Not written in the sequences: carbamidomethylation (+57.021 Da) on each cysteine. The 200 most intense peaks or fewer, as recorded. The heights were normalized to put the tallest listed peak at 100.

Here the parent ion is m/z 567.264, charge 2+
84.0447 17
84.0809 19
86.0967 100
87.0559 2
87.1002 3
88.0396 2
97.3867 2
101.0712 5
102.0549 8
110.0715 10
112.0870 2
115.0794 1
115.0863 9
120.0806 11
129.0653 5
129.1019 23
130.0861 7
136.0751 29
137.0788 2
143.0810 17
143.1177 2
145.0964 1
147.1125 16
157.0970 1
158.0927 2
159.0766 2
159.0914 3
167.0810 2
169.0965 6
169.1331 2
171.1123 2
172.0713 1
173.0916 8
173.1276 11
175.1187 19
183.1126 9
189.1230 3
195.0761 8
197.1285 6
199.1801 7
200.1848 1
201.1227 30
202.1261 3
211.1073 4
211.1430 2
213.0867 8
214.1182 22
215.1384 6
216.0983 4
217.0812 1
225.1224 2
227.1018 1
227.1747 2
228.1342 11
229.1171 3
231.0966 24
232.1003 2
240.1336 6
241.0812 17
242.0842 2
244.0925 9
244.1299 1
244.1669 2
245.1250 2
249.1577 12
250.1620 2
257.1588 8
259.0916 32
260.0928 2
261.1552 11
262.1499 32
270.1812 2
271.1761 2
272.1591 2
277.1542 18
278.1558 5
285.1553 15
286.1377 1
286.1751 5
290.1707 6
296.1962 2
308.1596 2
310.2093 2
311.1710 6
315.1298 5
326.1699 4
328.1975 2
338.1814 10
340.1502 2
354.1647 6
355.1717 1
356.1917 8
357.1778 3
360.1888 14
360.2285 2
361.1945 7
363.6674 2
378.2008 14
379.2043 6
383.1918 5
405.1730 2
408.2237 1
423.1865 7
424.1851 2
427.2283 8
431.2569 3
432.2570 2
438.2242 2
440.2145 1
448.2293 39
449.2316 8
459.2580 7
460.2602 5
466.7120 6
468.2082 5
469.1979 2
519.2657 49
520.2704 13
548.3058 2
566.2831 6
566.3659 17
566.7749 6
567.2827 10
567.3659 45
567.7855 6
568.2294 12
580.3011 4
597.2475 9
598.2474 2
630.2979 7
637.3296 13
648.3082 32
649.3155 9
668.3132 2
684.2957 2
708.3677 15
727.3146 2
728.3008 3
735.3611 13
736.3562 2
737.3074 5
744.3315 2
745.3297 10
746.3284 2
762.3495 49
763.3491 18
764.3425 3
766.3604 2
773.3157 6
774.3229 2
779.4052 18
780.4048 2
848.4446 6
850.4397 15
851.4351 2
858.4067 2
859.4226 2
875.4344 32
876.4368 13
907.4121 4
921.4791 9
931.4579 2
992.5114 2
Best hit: EELNEAWSR
Probability correct: 0.99
Alternative assignments: n/a
PTMs: none; Chemical formula: C48H72N14O18; Theoretical neutral mass: 1132.5149 Da; Cleavages seen: 7 of 8; Residues the ladder does not order: none
Annotation: 84.0447 E-H2O immonium, 86.0967 L/I immonium, 87.0559 N immonium, 87.1002 L/I immonium 13C, 102.0549 a_1, 112.0870 R-NH3 immonium, 158.0927 y_1-NH3, 159.0914 W immonium, 175.1187 y_1, 216.0983 int(NE-CO), 228.1342 int(LN), 231.0966 a_2, 232.1003 a_2 13C, 241.0812 b_2-H2O, 242.0842 b_2-H2O 13C, 244.0925 int(NE), 245.1250 y_2-NH3, 259.0916 b_2, 260.0928 b_2 13C, 262.1499 y_2, 315.1298 int(NEA), 354.1647 b_3-H2O, 355.1717 b_3-H2O 13C, 357.1778 int(ELN), 438.2242 y_7²⁺, 448.2293 y_3, 449.2316 y_3 13C, 468.2082 b_4-H2O, 519.2657 y_4, 520.2704 y_4 13C, 597.2475 b_5-H2O, 598.2474 b_5-H2O 13C, 630.2979 y_5-H2O, 648.3082 y_5, 649.3155 y_5 13C, 745.3297 y_6-NH3, 746.3284 y_6-NH3 13C, 762.3495 y_6, 763.3491 y_6 13C, 858.4067 y_7-NH3, 875.4344 y_7, 876.4368 y_7 13C

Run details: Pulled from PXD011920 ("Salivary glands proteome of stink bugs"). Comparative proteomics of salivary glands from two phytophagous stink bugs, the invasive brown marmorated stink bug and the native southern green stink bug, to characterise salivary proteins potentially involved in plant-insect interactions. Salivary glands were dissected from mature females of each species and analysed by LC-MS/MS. Recorded for this sample: material: salivary glands (mature females); extract: soluble protein, trypsin digest. The proteins had been digested by trypsin. Mass spectrometer: Q Exactive Plus.